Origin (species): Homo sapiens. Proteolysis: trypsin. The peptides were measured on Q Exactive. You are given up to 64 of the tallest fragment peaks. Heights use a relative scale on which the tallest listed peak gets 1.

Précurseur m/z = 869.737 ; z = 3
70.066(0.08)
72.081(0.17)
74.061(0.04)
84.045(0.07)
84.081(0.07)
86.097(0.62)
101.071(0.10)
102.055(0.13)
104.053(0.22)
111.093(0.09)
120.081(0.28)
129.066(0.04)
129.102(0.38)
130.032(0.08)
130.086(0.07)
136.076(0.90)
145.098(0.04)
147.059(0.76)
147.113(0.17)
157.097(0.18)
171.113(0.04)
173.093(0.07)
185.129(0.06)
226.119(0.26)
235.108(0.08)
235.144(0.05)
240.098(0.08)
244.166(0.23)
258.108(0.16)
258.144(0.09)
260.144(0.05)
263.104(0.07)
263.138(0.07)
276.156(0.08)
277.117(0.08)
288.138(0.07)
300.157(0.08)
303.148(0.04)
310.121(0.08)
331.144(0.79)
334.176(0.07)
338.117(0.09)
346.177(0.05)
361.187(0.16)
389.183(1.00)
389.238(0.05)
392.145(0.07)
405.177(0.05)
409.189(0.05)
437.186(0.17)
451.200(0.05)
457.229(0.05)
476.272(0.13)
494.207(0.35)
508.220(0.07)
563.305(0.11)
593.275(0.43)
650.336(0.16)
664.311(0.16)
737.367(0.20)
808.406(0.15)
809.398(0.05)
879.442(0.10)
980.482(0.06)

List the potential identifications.
[Carbamyl]-LC[Propionamide]YVALDFEQEMATAASSSSLEK, probability 0.90

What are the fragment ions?
imm(V) (72.081) | y1++ (74.061) | imm(E-H2O) (84.045) | imm(K-NH3) (84.081) | imm(L/I) (86.097) | imm(Q) (101.071) | imm(E) (102.055) | imm(M) (104.053) | imm(F) (120.081) | a1 (129.102) | y1-NH3 (130.086) | imm(Y) (136.076) | int AT-CO (145.098) | y1 (147.113) | b1 (157.097) | int VA (171.113) | int AT (173.093) | int AL (185.129) | int DF-CO (235.108) | int YV-CO (235.144) | int EQ-H2O (240.098) | int EQ (258.108) | y2-H2O (258.144) | int DF (263.104) | int YV (263.138) | y2 (276.156) | int FE (277.117) | int ALD (300.157) | a2 (303.148) | int C[Propionamide]Y-CO (310.121) | b2 (331.144) | int YVA (334.176) | int C[Propionamide]Y (338.117) | y3 (389.238) | int DFE (392.145) | int FEQ (405.177) | int C[Propionamide]YV (437.186) | y4 (476.272) | b3 (494.207) | int C[Propionamide]YVA (508.220) | y5 (563.305) | b4 (593.275) | y6 (650.336) | b5 (664.311) | y7 (737.367) | y8 (808.406) | y9 (879.442) | y10 (980.482)